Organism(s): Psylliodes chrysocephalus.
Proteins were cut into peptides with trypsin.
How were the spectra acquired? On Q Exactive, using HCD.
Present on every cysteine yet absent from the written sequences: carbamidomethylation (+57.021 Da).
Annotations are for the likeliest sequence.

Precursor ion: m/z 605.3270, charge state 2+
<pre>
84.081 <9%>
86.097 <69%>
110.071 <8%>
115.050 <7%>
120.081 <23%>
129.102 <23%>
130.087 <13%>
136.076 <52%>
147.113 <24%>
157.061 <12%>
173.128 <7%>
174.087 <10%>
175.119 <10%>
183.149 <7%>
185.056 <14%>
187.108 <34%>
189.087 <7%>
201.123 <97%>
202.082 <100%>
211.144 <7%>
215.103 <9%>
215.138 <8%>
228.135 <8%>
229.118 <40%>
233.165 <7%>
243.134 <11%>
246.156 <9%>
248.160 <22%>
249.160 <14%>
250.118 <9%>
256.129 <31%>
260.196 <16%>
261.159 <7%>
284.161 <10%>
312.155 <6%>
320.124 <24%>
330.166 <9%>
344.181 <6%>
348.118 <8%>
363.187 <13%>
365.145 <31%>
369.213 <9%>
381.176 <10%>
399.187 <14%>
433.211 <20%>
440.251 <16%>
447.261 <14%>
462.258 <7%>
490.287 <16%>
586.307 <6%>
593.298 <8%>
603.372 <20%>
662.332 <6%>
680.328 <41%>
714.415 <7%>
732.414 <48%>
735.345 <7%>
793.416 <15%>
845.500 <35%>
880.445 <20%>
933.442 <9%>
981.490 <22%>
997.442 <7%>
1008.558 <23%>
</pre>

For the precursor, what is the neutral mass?
A neutral mass of 1208.639 Da follows from (m/z − 1.00728) × 2.

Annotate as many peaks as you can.
y(1) +K 147.113
y(2) +L 260.196
y(4) +TE 490.287
y(5) +L 603.372
y(6) +E 732.414
y(7) +L 845.500
y(8) +Y 1008.558
b(2) +SN 202.082
b(3) +Y 365.145
y(1)-18 129.102
y(1)-17 130.087
b(2)-17 185.056
b(3)-17 348.118
a(2) 174.087
internal-LT 215.138
internal-LE 243.134
internal-ELT 344.181
immonium K-17 84.081
immonium L/I 86.097
immonium Y 136.076

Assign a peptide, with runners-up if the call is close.
#1 SNYLELTELK - 90%

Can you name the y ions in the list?
y1, y2, y4, y5, y6, y7 and y8.